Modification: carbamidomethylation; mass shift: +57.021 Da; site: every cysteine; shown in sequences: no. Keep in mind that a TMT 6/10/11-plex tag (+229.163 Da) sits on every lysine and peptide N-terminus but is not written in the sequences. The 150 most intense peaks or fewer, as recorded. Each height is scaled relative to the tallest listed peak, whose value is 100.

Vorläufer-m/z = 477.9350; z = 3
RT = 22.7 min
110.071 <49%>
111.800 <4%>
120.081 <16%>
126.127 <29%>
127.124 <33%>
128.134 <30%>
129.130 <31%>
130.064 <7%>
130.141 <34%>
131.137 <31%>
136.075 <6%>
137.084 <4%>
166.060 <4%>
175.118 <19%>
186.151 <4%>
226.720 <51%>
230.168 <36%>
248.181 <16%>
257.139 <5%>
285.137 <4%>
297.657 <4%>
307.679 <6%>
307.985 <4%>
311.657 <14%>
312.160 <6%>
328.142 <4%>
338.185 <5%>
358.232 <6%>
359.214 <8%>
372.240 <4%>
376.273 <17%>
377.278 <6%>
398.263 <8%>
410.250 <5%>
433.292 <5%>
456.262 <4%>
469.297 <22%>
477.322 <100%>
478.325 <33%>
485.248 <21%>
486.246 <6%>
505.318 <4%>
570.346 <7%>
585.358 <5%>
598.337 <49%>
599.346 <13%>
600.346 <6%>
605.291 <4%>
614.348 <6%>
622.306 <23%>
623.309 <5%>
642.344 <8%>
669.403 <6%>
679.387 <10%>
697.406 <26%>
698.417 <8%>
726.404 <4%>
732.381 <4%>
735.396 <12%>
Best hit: PAAEVIHFYR
Confidence: high
Other contenders: nothing close
Calculated monoisotopic mass: 1430.7873 Da; Mass error: -2.9 ppm; Explained intensity: 64%; Backbone bonds with an ion: 8 of 9; Measured neutral mass: 1430.783 Da; Stretches of unproven order: P1-A2
Peak assignments:
175.118: y1
338.185: y2
485.248: y3
622.306: y4
311.657: y4^2
735.396: y5
398.263: b2
469.297: b3
598.337: b4
697.406: b5
605.291: y4-NH3
679.387: b5-H2O
570.346: a4
669.403: a5
257.139: int HF-CO
285.137: int HF
110.071: Imm-H
120.081: Imm-F
136.075: Imm-Y
230.168: intact tag
126.127: tag reporter
127.124: tag reporter
128.134: tag reporter
129.130: tag reporter
130.141: tag reporter
131.137: tag reporter
312.160: y4^2 13C
486.246: y3 13C
599.346: b4 13C
600.346: b4 13C2
623.309: y4 13C
698.417: b5 13C

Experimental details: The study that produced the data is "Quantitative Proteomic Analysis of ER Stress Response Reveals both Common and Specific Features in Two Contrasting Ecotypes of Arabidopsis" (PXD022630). The material is from Arabidopsis thaliana. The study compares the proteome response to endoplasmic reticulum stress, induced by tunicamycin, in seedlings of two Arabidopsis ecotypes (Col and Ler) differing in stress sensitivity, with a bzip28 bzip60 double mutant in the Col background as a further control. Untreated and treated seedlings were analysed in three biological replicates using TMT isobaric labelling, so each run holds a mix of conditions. Experimental condition: material: whole seedlings. Proteolytic enzyme: trypsin. Fragmentation was carried out by HCD, with Q Exactive as the instrument.